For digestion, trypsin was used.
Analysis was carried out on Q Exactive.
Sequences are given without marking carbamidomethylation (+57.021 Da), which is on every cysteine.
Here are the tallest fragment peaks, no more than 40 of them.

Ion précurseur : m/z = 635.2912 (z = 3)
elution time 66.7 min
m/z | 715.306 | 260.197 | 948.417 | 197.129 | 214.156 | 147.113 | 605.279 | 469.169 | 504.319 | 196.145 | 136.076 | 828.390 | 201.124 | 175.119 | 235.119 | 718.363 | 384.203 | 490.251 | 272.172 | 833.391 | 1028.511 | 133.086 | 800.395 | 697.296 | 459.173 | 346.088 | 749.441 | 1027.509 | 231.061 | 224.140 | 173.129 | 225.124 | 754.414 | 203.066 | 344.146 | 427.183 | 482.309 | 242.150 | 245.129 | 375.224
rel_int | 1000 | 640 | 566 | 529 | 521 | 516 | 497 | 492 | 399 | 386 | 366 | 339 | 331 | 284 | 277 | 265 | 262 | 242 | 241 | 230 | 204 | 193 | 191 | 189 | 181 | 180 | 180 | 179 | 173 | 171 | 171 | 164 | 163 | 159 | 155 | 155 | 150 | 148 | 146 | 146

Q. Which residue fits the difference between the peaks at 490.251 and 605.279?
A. The gap amounts to 115.028; the matching residue is aspartate (D) at residue mass 115.027.

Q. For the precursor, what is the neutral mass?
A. Using (m/z − 1.00728) × 3, the mass is 1902.852 Da.

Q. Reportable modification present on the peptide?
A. No.

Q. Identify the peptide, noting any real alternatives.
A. FVHTDDIQDDLDDDLK (confidence 99%)

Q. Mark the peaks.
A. {"y1+": 147.11, "y2+": 260.20, "y3+": 375.22, "y4+": 490.25, "y5+": 605.28, "y6+": 718.36, "y7+": 833.39, "y8+": 948.42, "b3+": 384.20, "b6+": 715.31, "b7+": 828.39, "b6-H2O+": 697.30, "a7+": 800.40, "int. DD-CO": 203.07, "int. IQ-CO": 214.16, "int. DD": 231.06, "int. IQ": 242.15, "int. DDI": 344.15, "int. DDD": 346.09, "int. DDLD": 459.17, "int. HTDD": 469.17}

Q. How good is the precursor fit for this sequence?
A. Taking 635.2900 as the calculated m/z, the error equals +1.8 ppm.